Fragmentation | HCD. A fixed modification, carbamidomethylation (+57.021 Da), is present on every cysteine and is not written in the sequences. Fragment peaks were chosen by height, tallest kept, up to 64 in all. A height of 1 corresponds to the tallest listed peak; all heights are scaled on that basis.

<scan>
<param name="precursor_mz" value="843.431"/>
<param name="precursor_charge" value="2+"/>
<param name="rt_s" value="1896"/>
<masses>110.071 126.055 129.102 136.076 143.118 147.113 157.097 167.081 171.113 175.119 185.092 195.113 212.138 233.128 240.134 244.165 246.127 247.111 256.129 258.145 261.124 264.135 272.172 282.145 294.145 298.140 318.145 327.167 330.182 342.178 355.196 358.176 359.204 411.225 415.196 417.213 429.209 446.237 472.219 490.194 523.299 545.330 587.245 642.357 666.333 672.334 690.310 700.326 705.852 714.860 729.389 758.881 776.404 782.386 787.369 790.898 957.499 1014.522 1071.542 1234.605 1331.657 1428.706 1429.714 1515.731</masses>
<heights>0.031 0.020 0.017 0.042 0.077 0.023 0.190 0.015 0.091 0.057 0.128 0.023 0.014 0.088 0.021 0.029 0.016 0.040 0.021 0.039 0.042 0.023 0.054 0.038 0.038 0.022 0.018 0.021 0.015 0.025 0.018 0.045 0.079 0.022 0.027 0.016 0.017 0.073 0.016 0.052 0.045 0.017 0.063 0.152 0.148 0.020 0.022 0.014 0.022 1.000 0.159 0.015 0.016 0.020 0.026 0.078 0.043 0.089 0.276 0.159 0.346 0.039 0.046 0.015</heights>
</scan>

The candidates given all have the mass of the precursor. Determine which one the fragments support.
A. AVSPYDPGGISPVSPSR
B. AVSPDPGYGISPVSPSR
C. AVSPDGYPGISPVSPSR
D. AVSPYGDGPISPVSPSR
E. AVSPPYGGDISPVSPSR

E; AVSPPYGGDISPVSPSR. The b and y ion matches total 14 for A, 14 for B, 15 for C, 14 for D and 18 for E.

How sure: high
Peak identities: immonium Y at 136.076, a2+ at 143.118, internal SP-CO at 157.097, internal SP-H2O at 167.081, b2+ at 171.113, y1+ at 175.119, internal SP at 185.092, internal PP at 195.113, internal PY-CO at 233.128, b3-H2O+ at 240.134, b3+ at 258.145, internal PY at 261.124, internal SPP-H2O at 264.135, internal SPP at 282.145, internal PYG at 318.145, y3-NH3+ at 342.178, b4+ at 355.196, internal PPY at 358.176, y3+ at 359.204, internal PPYG at 415.196, y4-NH3+ at 429.209, y4+ at 446.237, internal PPYGG at 472.219, internal PYGGD at 490.194, internal PPYGGD at 587.245, y6+ at 642.357, y13++ at 666.333, b7+ at 672.334, y14-H2O++ at 705.852, y14++ at 714.860, y7+ at 729.389, y9+ at 957.499, y10+ at 1014.522, y11+ at 1071.542, y12+ at 1234.605, y13+ at 1331.657, y14+ at 1428.706, y14+ isotope at 1429.714, y15+ at 1515.731